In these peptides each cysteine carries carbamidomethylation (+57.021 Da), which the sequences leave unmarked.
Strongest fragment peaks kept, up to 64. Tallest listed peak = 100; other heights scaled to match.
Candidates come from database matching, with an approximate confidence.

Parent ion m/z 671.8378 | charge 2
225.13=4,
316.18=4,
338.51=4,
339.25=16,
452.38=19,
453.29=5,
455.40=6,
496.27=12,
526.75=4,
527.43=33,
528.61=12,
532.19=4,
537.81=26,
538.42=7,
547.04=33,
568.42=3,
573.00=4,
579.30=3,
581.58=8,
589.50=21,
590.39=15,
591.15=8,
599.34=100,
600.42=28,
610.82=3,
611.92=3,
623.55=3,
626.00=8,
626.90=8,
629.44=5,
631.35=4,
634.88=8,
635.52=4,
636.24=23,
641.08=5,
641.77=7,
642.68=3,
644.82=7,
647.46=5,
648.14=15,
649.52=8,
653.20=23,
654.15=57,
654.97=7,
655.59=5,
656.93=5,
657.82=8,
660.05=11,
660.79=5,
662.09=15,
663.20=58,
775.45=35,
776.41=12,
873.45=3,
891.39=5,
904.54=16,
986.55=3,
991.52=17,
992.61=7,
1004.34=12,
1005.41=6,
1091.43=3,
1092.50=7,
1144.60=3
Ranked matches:
1) YSTSEVSHLSAR[Label:13C(6)]	almost certain, 99%
Modified residues: a heavy SILAC label on R12 | Monoisotopic mass: 1341.6620 Da | Share of listed intensity explained: 33% | Backbone bonds with an ion: 8 of 11 | Protein match: Discoidin, CUB and LCCL domain-containing protein 2 (Dcbld2, Q91ZV3) | Residues: 592-603 | Taxon: Mus musculus | Order not shown by the fragments: Y1-S2, V6-S7, A11-R12
Peaks accounted for:
339.25: y(3)
452.38: y(4)
453.29: y(4)+i
496.27: y(9)^2
547.04: y(10)^2
589.50: y(5)
663.20: prec-H2O^2
775.45: y(7)
776.41: y(7)+i
873.45: b(8)-H2O
891.39: b(8)
904.54: y(8)
986.55: b(9)-H2O
991.52: y(9)
992.61: y(9)+i
1091.43: b(10)
1144.60: b(11)-H2O

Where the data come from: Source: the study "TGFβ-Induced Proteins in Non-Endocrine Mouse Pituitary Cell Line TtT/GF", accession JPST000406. Sample organism: Mus musculus. Experimental condition: strain: TtT/GF; material: cultured cells; silac mix: vehicle (light) and SB431542 TGFβ receptor I inhibitor (heavy); fraction: fraction 15. Digestion protease: trypsin. For these measurements the instrument was LTQ Orbitrap. Fragments were measured at unit resolution, so match them within 0.5 m/z.